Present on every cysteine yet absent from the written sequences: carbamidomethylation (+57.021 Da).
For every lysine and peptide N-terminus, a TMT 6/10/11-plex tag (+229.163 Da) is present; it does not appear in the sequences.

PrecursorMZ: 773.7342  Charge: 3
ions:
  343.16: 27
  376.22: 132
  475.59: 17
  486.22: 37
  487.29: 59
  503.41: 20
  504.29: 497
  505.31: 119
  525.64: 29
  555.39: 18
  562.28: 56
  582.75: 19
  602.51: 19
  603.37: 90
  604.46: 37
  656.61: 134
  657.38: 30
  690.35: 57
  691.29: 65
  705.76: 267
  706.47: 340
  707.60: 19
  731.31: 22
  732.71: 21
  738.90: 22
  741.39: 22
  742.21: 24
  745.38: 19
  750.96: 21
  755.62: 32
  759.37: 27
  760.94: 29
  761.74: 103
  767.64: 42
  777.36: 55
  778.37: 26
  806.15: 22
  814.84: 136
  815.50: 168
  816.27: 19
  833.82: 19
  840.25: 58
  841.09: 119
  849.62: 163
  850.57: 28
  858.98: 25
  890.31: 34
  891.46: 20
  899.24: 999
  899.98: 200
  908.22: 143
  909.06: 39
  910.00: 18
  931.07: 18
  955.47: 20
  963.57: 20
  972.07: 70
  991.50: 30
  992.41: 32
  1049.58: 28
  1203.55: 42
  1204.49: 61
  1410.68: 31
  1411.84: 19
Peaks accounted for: {"b14-H2O++": 899.24, "y2+": 504.29, "b10++": 705.76, "b13-H2O++": 849.62, "b14++": 908.22, "b12++": 814.84, "b9++": 656.61, "y1+": 376.22, "y2+ isotope": 505.31, "y3+": 603.37, "b15++": 972.07, "y2-NH3+": 487.29, "y4+": 690.35, "b3+": 562.28, "y5+": 777.36, "y2-H2O+": 486.22, "y3+ isotope": 604.46, "b10+": 1410.68, "b7+": 1049.58, "y5+ isotope": 778.37, "b10+ isotope": 1411.84}
Best match: CTAPQYVDFVMSSVQK isolated at M+1, probable
Molecular formula: C97[13C]8H166N22[15N]2O30S2 | Calculated mass: 2317.1852 Da | Share of listed intensity explained: 61% | Taxon: Homo sapiens | Residues the ladder does not order: C1-A3, P4-V7, D8-F9

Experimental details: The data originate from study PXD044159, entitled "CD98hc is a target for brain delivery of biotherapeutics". Source organism: Homo sapiens. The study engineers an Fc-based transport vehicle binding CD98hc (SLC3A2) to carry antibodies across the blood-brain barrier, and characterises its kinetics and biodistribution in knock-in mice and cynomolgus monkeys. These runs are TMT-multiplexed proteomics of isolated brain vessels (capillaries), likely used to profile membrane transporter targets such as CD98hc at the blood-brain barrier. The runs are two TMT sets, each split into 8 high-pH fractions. Cleaved with trypsin. The fragmentation method was CID, and the measurements were made on Orbitrap Fusion. MS2 resolution: low (0.5 m/z tolerance).